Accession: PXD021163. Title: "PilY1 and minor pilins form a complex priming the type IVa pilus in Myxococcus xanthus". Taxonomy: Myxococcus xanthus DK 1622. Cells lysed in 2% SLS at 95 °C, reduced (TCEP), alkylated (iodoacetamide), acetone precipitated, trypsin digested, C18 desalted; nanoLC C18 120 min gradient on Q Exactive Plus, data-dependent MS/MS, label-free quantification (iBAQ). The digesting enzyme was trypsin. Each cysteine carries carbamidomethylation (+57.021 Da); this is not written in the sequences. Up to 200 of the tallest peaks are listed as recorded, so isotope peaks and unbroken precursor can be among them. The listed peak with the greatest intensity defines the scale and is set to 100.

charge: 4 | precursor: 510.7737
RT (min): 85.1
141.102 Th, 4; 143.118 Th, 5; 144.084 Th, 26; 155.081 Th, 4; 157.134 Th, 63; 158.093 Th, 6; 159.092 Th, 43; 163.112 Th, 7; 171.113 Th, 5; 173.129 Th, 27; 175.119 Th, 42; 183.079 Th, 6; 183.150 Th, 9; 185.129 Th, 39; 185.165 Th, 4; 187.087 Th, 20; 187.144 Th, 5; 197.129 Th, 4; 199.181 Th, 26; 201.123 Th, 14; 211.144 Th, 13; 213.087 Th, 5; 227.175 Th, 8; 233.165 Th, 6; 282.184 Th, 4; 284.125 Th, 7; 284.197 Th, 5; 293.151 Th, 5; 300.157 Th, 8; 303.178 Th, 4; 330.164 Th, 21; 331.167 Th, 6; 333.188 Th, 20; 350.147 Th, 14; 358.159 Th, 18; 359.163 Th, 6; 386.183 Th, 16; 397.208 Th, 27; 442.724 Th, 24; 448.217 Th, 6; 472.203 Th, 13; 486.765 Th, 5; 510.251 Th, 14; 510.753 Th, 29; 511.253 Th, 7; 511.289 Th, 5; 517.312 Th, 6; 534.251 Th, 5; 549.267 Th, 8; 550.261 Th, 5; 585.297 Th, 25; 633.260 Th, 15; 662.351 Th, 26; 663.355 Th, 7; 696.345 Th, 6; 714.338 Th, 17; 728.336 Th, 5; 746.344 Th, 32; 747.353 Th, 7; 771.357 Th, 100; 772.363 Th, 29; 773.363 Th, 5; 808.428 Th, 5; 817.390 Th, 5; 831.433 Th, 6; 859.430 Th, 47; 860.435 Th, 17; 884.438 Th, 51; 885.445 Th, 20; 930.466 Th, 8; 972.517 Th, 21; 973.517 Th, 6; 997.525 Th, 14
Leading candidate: LAPDHPDALLLLGELCHR
Posterior probability: 0.99
Mods: only the fixed ones
Elemental formula: C90H146N26O26S
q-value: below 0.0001
Protein match: Tetratricopeptide repeat protein (MXAN_6419, Q1CYI0)
Residues: 457-474
Measured neutral mass: 2039.066 Da
Residues the ladder does not order: L1-A2, H5-D7, C16-H17
Fragment matches:
175.12  y1
472.20  y3
585.30  y4
293.15  y4++
714.34  y5
771.36  y6
386.18  y6++
884.44  y7
442.72  y7++
997.53  y8
185.13  b2
282.18  b3
397.21  b4
746.34  b7
817.39  b8
930.47  b9
158.09  y1-NH3
728.34  b7-H2O
157.13  a2
143.12  internal-LG-CO
171.11  internal-LG
199.18  internal-LL-CO
213.09  internal-PD
227.18  internal-LL
284.13  internal-APD
284.20  internal-LLG
300.16  internal-DAL
350.15  internal-PDH
633.26  internal-PDHPDA
747.35  b7 iso1
772.36  y6 iso1
773.36  y6 iso2
885.45  y7 iso1